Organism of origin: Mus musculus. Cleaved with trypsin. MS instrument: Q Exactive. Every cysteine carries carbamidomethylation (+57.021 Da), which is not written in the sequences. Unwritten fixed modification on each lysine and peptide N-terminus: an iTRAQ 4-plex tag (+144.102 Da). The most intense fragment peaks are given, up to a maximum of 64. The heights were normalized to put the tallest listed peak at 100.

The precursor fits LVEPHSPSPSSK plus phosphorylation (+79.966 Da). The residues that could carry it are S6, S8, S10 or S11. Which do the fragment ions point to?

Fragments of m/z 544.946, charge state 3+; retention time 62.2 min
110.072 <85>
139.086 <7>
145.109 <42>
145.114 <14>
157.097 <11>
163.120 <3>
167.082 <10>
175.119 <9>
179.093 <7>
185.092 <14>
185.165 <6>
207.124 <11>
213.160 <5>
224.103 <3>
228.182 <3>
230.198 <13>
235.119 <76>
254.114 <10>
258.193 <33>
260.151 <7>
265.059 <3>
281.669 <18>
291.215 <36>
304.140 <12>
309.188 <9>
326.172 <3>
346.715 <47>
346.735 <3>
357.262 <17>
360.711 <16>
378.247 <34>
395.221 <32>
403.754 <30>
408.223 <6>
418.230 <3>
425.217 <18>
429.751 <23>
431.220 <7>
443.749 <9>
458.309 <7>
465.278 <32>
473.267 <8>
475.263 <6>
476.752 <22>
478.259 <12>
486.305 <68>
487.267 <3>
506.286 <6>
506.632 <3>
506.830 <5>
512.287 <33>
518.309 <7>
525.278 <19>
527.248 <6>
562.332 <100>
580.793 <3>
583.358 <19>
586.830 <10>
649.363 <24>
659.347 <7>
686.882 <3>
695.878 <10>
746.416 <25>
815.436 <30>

Ion evidence (y5 at 649.363 and y6 at 746.416) fits S6, not S8. What is seen for y3 at 465.278, y4 at 562.332 and y6 at 746.416 fits S6 and does not fit S10. Ion evidence (y2 at 378.247, y3 at 465.278 and y4 at 562.332) fits S6, not S11. The site of modification is S6; the peptide is LVEPHS(ph)PSPSSK.

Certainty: confident, 99%
Ions assigned: immonium H = 110.072; whole tag = 145.109; int PS-CO = 157.097; int PS-H2O = 167.082; int PS = 185.092; int PH-CO = 207.124; a1 = 230.198; int PH = 235.119; b1 = 258.193; int S(ph)P = 265.059; y4++ = 281.669; y1 = 291.215; int VEP = 326.172; b2 = 357.262; b5++ = 360.711; y2 = 378.247; b6-H3PO4++ = 395.221; y7-H3PO4++ = 408.223; b7-H3PO4++ = 443.749; a3 = 458.309; y3 = 465.278; y8-H3PO4++ = 476.752; b3 = 486.305; b8-H3PO4++ = 487.267; parent-H3PO4+++ = 512.287; y9-H3PO4++ = 525.278; b8-H2O++ = 527.248; y4 = 562.332; b4 = 583.358; y5 = 649.363; y6 = 746.416; y7-H3PO4 = 815.436